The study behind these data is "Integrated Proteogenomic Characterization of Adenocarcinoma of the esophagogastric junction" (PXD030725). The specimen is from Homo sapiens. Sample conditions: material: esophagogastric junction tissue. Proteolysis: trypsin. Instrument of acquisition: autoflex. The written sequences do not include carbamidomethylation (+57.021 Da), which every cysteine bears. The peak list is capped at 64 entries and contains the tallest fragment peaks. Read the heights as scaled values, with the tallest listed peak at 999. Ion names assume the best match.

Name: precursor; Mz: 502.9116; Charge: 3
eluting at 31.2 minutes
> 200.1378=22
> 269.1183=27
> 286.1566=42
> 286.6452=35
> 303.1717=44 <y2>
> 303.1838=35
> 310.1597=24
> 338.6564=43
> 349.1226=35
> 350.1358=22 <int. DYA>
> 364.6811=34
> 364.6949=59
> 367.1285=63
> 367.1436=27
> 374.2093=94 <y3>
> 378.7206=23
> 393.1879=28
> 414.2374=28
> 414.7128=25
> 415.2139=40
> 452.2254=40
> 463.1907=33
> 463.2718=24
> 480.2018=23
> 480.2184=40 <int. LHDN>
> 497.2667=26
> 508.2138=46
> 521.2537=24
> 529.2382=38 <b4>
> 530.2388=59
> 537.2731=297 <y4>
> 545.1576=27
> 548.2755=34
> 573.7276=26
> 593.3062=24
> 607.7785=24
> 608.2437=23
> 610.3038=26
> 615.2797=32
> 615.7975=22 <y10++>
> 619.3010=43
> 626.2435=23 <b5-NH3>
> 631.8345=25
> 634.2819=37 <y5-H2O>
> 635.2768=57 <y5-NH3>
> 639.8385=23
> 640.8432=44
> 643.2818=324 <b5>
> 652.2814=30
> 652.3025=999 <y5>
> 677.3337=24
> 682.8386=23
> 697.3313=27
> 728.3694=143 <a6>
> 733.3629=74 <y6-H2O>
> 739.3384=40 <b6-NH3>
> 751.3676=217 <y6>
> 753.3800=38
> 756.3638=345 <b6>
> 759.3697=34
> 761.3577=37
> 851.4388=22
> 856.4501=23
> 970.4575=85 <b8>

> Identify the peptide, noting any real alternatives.
YLHDNIVDYAQR [very strong]

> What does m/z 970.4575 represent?
The peak at m/z 970.4575 comes from b8, that is, the first 8 residues (YLHDNIVD), charge 1+.

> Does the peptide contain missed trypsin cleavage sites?
None present.

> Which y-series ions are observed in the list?
y2, y3, y4, y5, y6 and y10.

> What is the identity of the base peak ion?
The m/z 652.3025 peak is y5, meaning the last 5 residues (DYAQR), charge 1+.